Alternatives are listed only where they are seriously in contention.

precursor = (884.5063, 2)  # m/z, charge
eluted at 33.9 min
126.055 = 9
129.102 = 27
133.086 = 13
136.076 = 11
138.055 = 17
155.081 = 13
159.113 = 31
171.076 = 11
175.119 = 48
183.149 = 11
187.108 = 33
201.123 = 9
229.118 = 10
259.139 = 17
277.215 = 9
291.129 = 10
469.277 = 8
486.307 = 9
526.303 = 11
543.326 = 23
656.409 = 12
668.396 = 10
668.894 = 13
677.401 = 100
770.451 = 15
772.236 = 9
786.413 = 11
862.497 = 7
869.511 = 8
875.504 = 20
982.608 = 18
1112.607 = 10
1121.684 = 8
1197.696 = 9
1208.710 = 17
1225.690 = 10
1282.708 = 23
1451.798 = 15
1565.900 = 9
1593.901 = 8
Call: SVIDQSRVLNLGPITR
Estimated confidence: secure, 99%
PTMs: none; Calculated monoisotopic mass: 1767.0003 Da; Mass error: -1.3 ppm; Explained intensity: 79%; Bond coverage: 8 of 15; From protein: Uromodulin (UMOD, P07911); Location: 591-606; Order not fixed by the main ion series: S1-V2, I3-D4, Q5-R7, V8-L9, P13-T15
Assignments: internal GP = 155.081; a2 = 159.113; y1 = 175.119; b2 = 187.108; internal ID-28 = 201.123; internal ID = 229.118; y2-17 = 259.139; y4-17 = 469.277; y4 = 486.307; y5-17 = 526.303; y5 = 543.326; y6 = 656.409; y12-18^2 = 668.396; y12-17^2 = 668.894; y12^2 = 677.401; y7 = 770.451; b7 = 786.413; parent-18^2 = 875.504; y9 = 982.608; b10 = 1112.607; y10-17 = 1121.684; a11 = 1197.696; y11-17 = 1208.710; b11 = 1225.690; b12 = 1282.708; y13-17 = 1451.798; a15 = 1565.900; b15 = 1593.901

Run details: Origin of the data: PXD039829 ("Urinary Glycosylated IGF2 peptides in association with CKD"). The biological source of the sample is Homo sapiens. Which protease was used? None; the peptides were measured undigested.